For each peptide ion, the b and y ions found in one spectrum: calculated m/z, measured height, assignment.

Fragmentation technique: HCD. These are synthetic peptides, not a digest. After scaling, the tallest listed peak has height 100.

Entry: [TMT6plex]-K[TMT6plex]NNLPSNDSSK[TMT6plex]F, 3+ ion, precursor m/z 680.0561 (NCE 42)
(166.086 3.0) = y1+
(294.218 6.0) = b1++
(351.239 20.0) = b2++
(408.261 100.0) = b3++
(464.803 17.0) = b4++
(513.329 2.0) = b5++
(523.344 10.0) = y2+
(556.845 2.0) = b6++
(587.428 7.0) = b1+
(610.376 10.0) = y3+
(671.380 4.0) = b8++
(697.408 22.0) = y4+
(701.471 5.0) = b2+
(714.896 1.0) = b9++
(758.412 1.0) = b10++
(812.435 7.0) = y5+
(815.514 22.0) = b3+
(926.478 5.0) = y6+
(928.598 5.0) = b4+
(1013.510 7.0) = y7+
(1110.563 15.0) = y8+

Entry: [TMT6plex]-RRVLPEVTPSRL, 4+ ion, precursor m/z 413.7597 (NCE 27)
(236.648 17.0) = y4++
(284.531 2.0) = b5+++
(287.171 4.0) = y5++
(327.545 38.0) = b6+++
(360.568 16.0) = b7+++
(375.235 7.0) = y3+
(377.766 2.0) = b4++
(394.250 17.0) = b8+++
(426.292 1.0) = b5++
(472.288 92.0) = y4+
(490.814 100.0) = b6++
(540.348 50.0) = b7++
(573.336 14.0) = y5+
(590.872 5.0) = b8++
(672.404 2.0) = y6+

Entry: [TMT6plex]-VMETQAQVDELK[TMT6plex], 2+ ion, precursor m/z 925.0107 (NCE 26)
(329.239 100.0) = b1+
(376.276 100.0) = y1+
(460.279 33.3) = b2+
(489.360 66.7) = y2+
(589.322 66.7) = b3+
(618.402 100.0) = y3+
(690.369 33.3) = b4+
(733.429 33.3) = y4+
(818.428 66.7) = b5+
(832.498 33.3) = y5+
(889.465 33.3) = b6+
(960.556 33.3) = y6+
(1017.524 33.3) = b7+
(1031.593 66.7) = y7+
(1116.592 33.3) = b8+
(1231.619 100.0) = b9+
(1260.700 33.3) = y9+
(1473.746 33.3) = b11+
(1520.783 66.7) = y11+

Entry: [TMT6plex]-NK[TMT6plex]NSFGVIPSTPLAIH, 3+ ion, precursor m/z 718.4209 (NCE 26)
(156.077 100.0) = y1+
(269.161 24.0) = y2+
(340.198 9.0) = y3+
(408.261 1.0) = b3++
(418.237 3.0) = y8++
(451.777 3.0) = b4++
(525.311 6.0) = b5++
(550.335 10.0) = y5+
(553.822 7.0) = b6++
(603.356 35.0) = b7++
(651.382 2.0) = y6+
(659.898 100.0) = b8++
(708.424 2.0) = b9++
(751.940 8.0) = b10++
(802.464 37.0) = b11++
(835.467 14.0) = y8+
(907.532 13.0) = b13++
(943.051 28.0) = b14++
(948.551 2.0) = y9+
(999.593 19.0) = b15++
(1104.641 1.0) = y11+
(1205.704 3.0) = b7+
(1318.788 10.0) = b8+

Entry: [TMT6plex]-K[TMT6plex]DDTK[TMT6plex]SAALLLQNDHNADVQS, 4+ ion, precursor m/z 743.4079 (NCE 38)
(106.050 23.0) = y1+
(234.108 11.0) = y2+
(294.218 4.0) = b1++
(351.731 23.0) = b2++
(409.245 35.0) = b3++
(425.934 2.0) = b5+++
(454.945 5.0) = b6+++
(459.768 2.0) = b4++
(478.624 21.0) = b7+++
(502.303 75.0) = b8+++
(539.997 100.0) = b9+++
(577.692 92.0) = b10+++
(587.428 5.0) = b1+
(615.387 31.0) = b11+++
(638.397 11.0) = b5++
(658.073 20.0) = b12+++
(681.913 8.0) = b6++
(696.087 7.0) = b13+++
(702.455 9.0) = b2+
(717.432 23.0) = b7++
(734.430 58.0) = b14+++
(752.951 50.0) = b8++
(780.116 15.0) = b15+++
(809.493 68.0) = b9++
(817.482 19.0) = b3+
(818.130 21.0) = b16+++
(841.809 10.0) = b17+++
(866.035 56.0) = b10++
(880.152 59.0) = b18+++
(922.577 26.0) = b11++
(986.606 10.0) = b12++
(1043.627 6.0) = b13++
(1101.141 17.0) = b14++

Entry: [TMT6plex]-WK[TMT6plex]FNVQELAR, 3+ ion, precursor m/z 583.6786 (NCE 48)
(175.119 100.0) = y1+
(246.156 15.0) = y2+
(359.240 35.0) = y3+
(387.257 29.0) = b2++
(416.250 21.0) = b1+
(460.792 22.0) = b3++
(488.283 14.0) = y4+
(517.813 97.0) = b4++
(567.347 23.0) = b5++
(616.341 13.0) = y5+
(631.377 17.0) = b6++
(667.393 4.0) = y9++
(695.898 6.0) = b7++
(715.410 8.0) = y6+
(773.507 2.0) = b2+
(829.453 9.0) = y7+
(976.521 10.0) = y8+
(1034.619 4.0) = b4+

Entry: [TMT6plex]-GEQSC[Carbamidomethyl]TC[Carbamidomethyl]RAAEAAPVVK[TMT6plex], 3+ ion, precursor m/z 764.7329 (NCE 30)
(287.192 7.0) = b1+
(336.236 28.0) = y4++
(376.276 62.0) = y1+
(416.234 17.0) = b2+
(475.344 31.0) = y2+
(544.293 9.0) = b3+
(574.413 8.0) = y3+
(604.771 24.0) = b8++
(631.325 7.0) = b4+
(640.290 7.0) = b9++
(671.465 100.0) = y4+
(700.898 7.0) = y11++
(740.330 66.0) = b11++
(775.848 32.0) = b12++
(791.356 11.0) = b5+
(811.367 90.0) = b13++
(813.540 35.0) = y6+
(859.893 16.0) = b14++
(874.953 8.0) = y14++
(892.403 11.0) = b6+
(909.427 35.0) = b15++
(938.982 22.0) = y15++
(958.961 29.0) = b16++
(1003.503 12.0) = y16++
(1084.656 8.0) = y9+
(1621.726 6.0) = b13+

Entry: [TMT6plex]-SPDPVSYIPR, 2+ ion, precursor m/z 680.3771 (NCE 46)
(175.119 40.0) = y1+
(272.172 49.0) = y2+
(317.202 42.0) = b1+
(385.256 7.0) = y3+
(414.255 1.0) = b2+
(529.282 100.0) = b3+
(548.319 5.0) = y4+
(626.335 14.0) = b4+
(635.351 10.0) = y5+
(725.403 9.0) = b5+
(734.420 4.0) = y6+
(812.435 11.0) = b6+
(831.472 81.0) = y7+
(975.498 1.0) = b7+
(1043.552 2.0) = y9+

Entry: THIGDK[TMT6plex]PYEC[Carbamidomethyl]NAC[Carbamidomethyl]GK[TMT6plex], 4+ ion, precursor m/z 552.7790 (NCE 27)
(217.152 3.2) = y2++
(239.114 14.3) = b2+
(297.168 22.2) = y3++
(326.857 1.6) = b7+++
(332.686 6.3) = y4++
(352.198 7.9) = b3+
(376.276 14.3) = y1+
(424.226 3.2) = b9+++
(433.297 100.0) = y2+
(441.256 38.1) = b6++
(469.723 1.6) = y6++
(477.569 3.2) = b10+++
(489.782 3.2) = b7++
(515.584 9.5) = b11+++
(524.246 4.8) = b5+
(539.263 42.8) = b12+++
(571.314 22.2) = b8++
(592.606 1.6) = b13+++
(593.328 79.3) = y3+
(635.835 36.5) = b9++
(664.365 11.1) = y4+
(715.850 15.9) = b10++
(772.872 30.2) = b11++
(778.408 1.6) = y5+
(808.390 30.2) = b12++
(881.504 1.6) = b6+